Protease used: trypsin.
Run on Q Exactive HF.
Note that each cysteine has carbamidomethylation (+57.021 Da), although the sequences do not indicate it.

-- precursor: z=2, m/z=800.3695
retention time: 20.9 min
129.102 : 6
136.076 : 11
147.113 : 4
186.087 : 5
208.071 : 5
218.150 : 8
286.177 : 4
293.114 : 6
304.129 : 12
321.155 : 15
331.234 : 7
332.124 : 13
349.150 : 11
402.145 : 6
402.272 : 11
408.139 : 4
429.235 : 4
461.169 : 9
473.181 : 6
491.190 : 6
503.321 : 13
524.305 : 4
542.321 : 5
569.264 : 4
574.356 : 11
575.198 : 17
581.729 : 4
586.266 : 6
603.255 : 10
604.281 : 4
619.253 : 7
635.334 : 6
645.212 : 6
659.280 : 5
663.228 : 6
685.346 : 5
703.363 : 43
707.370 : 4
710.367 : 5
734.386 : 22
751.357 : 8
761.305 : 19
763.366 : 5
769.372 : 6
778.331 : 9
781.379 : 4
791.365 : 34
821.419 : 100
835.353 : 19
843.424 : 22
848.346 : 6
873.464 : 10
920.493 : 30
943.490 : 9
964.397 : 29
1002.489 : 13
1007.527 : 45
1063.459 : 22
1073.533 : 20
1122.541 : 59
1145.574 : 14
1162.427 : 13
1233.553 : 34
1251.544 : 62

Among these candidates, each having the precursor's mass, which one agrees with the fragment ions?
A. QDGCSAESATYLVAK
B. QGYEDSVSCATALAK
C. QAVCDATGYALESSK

QGYEDSVSCATALAK, labeled B. Ion matches (b and y): 2 for A, 13 for B and 1 for C.

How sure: 0.99
Peak annotations: 129.102 (y1-H2O) | 136.076 (immonium Y) | 147.113 (y1) | 186.087 (b2) | 218.150 (y2) | 286.177 (int TAL) | 293.114 (int YE) | 321.155 (a3) | 331.234 (y3) | 332.124 (b3-NH3) | 349.150 (b3) | 402.272 (y4) | 408.139 (int YED) | 461.169 (b4-NH3) | 503.321 (y5) | 574.356 (y6) | 663.228 (b6-NH3) | 734.386 (y7) | 761.305 (b7-H2O) | 791.365 (p-H2O++) | 821.419 (y8) | 848.346 (b8-H2O) | 920.493 (y9) | 1007.527 (y10) | 1122.541 (y11)